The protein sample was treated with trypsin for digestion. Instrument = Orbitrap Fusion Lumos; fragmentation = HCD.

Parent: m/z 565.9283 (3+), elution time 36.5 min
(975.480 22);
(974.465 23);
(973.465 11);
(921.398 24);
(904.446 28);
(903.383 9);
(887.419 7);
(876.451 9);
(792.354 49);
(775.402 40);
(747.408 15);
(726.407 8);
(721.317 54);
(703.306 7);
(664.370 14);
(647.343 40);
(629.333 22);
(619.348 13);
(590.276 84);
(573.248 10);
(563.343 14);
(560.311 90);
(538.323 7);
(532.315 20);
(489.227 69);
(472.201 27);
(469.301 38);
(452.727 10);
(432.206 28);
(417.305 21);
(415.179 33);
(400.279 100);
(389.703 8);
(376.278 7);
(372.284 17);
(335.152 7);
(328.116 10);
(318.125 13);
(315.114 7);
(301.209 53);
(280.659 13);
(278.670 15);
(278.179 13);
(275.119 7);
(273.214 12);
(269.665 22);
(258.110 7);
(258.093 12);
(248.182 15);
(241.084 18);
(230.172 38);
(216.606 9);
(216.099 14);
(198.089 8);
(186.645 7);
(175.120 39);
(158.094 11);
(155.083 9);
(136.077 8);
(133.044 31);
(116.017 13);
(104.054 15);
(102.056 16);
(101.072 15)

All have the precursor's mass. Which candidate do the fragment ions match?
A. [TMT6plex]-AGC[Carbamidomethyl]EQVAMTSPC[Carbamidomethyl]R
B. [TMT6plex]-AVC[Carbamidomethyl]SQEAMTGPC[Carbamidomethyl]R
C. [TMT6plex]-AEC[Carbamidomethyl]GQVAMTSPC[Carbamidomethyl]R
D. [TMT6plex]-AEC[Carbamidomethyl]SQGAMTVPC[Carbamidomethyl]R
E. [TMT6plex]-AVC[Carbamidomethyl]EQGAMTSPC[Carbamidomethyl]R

Candidate B. Counting the matched b and y ions gives 5 for A, 16 for B, 6 for C, 6 for D and 7 for E.

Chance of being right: 90%
Peak annotations: {"y1": 175.120, "y2": 335.152, "y3": 432.206, "y3++": 216.606, "y4": 489.227, "y5": 590.276, "y6": 721.317, "y7": 792.354, "y8": 921.398, "b1": 301.209, "b2": 400.279, "b3": 560.311, "b4": 647.343, "b5": 775.402, "b6": 904.446, "b7": 975.480, "y1-NH3": 158.094, "y2-NH3": 318.125, "y3-NH3": 415.179, "y4-NH3": 472.201, "y5-NH3": 573.248, "y6-H2O": 703.306, "y8-H2O": 903.383, "b4-H2O": 629.333, "b6-NH3": 887.419, "a1": 273.214, "a2": 372.284, "a3": 532.315, "a4": 619.348, "a5": 747.408, "a6": 876.451, "internal GP": 155.083, "internal SQ-H2O": 198.089, "internal SQ": 216.099, "internal PC[Carbamidomethyl]": 258.093, "internal QE": 258.110, "internal GPC[Carbamidomethyl]": 315.114, "Q immonium": 101.072, "E immonium": 102.056, "M immonium": 104.054, "C(cam) immonium": 133.044, "intact tag": 230.172}